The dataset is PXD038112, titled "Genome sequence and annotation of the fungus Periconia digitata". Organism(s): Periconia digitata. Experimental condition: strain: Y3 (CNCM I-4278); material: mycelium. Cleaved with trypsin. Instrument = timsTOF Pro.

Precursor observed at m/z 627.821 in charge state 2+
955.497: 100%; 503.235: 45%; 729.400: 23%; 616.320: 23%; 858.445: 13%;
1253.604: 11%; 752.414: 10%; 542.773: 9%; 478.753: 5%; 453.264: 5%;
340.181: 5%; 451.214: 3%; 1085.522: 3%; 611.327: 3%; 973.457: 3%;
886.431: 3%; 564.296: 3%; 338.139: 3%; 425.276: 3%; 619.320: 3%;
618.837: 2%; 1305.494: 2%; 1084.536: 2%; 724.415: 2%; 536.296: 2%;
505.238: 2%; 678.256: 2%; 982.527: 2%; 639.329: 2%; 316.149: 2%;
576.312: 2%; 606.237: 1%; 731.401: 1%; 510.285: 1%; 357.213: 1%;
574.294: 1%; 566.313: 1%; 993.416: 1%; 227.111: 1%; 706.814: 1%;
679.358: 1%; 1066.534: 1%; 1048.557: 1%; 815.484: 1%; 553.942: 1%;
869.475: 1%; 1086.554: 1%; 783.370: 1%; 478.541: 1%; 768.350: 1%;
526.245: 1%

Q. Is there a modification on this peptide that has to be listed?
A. Yes, this peptide carries carbamidomethylation on C10.

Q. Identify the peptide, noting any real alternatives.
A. GIEPELIPAC[Carbamidomethyl]R [99%]

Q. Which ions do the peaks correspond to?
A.
y4: 503.235
y5: 616.320
y6: 729.400
y7: 858.445
y8: 955.497
y9: 1084.536
y9²⁺: 542.773
b5: 526.245
b6: 639.329
b7: 752.414
y9-H2O: 1066.534
a7: 724.415
internal-PELI: 453.264

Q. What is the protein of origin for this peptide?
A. NADP-dependent oxidoreductase domain-containing protein (PDIGIT_LOCUS8927, A0A9W4XSE4), residues 181 to 191.

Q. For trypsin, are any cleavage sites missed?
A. There are none.